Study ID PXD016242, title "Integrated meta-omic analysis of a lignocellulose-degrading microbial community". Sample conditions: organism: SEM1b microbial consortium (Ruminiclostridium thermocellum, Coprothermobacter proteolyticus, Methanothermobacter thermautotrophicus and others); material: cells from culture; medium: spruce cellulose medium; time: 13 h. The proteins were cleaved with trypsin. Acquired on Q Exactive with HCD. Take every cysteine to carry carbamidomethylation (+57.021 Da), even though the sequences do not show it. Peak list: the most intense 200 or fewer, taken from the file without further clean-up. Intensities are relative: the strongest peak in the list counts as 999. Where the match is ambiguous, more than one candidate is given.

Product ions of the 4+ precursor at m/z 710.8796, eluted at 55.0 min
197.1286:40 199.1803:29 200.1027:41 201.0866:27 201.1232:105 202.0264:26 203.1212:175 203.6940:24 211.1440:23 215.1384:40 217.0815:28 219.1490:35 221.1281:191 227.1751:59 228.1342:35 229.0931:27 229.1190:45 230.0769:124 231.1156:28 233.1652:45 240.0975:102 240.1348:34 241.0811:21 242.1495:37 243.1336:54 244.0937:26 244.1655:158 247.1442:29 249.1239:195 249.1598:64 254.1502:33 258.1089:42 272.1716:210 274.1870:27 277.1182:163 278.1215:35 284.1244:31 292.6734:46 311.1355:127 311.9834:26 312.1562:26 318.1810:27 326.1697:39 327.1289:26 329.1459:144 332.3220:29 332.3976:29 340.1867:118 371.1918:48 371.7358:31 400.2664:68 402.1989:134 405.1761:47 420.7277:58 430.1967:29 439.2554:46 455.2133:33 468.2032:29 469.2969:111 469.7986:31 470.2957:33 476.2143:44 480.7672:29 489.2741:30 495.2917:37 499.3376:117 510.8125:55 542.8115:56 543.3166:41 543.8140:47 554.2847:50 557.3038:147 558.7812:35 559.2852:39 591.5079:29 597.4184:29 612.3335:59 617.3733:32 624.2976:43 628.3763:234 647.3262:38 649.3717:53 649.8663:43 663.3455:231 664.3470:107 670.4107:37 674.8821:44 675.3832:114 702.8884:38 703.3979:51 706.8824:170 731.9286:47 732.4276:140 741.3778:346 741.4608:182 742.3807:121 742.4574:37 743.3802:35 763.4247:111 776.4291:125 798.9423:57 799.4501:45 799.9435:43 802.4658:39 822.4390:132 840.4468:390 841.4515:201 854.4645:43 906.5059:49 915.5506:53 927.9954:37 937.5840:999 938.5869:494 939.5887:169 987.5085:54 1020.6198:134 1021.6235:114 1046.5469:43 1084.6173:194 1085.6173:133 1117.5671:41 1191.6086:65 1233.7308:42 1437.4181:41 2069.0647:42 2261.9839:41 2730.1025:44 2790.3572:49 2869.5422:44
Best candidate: TGKDPLEVFEQALN[Deamidated]NVM[Oxidation]PVLEVKPR (fairly high, 95%)
Mods: deamidation on N14 and oxidation on M17
Chemical formula: C126H206N32O40S
Monoisotopic mass: 2839.4790 Da
Mass error: +3.6 ppm
Share of listed intensity explained: 69%
Bond coverage: 17 of 24
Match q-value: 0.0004
Protein match: Small ribosomal subunit protein uS7 (rpsG, A3DIZ8)
Residues: 54-78
Measured neutral mass: 2839.489 Da
Interpreted peaks: 937.5840 y8, 938.5869 y8 isotope, 840.4468 b8, 741.3778 b7, 628.3763 y5, 272.1716 y2, 841.4515 b8 isotope, 249.1239 int. FE-CO, 1084.6173 y9, 741.4608 y6, 706.8824 y12++, 939.5887 y8 2nd isotope, 277.1182 int. FE, 329.1459 int. EQA, 402.1989 b4, 1020.6198 y9-CH4SO, 1085.6173 y9 isotope, 822.4390 b8-H2O, 311.1355 int. EQA-H2O, 230.0769 int. N[Deamidated]N, 742.3807 b7 isotope, 340.1867 int. PLE, 499.3376 y4, 1021.6235 y9-CH4SO isotope, 763.4247 y13++, 469.2969 y8++, 201.1232 int. EV-CO, 240.0975 int. EQ-H2O, 400.2664 y3, 612.3335 b6, 420.7277 b8++, 798.9423 y14++, 542.8115 y9++, 510.8125 y9-CH4SO++, 987.5085 b9, 243.1336 int. LE, 649.3717 y11++, 371.1918 b7++, 543.8140 y9++ 2nd isotope, 405.1761 int. FEQ, 439.2554 int. PLEV, 799.4501 y14++ isotope, 229.1190 int. EV, 476.2143 int. FEQA, 674.8821 y12-CH4SO++, 854.4645 y15-NH3++, 258.1089 int. EQ, 1233.7308 y11-CH4SO, 543.3166 y9++ isotope, 200.1027 int. QA, 197.1286 int. PV, 215.1384 int. LE-CO, 326.1697 int. DPL, 559.2852 b10++ isotope, 742.4574 y6 isotope, 278.1215 int. FE isotope, 558.7812 b10++, 219.1490 int. VF-CO, 743.3802 b7 2nd isotope, 455.2133 int. DPLE, 470.2957 int. LEVK, 617.3733 y11-CH4SO++, 469.7986 y8++ isotope, 489.2741 int. LEVF, 247.1442 int. VF, 211.1440 int. PL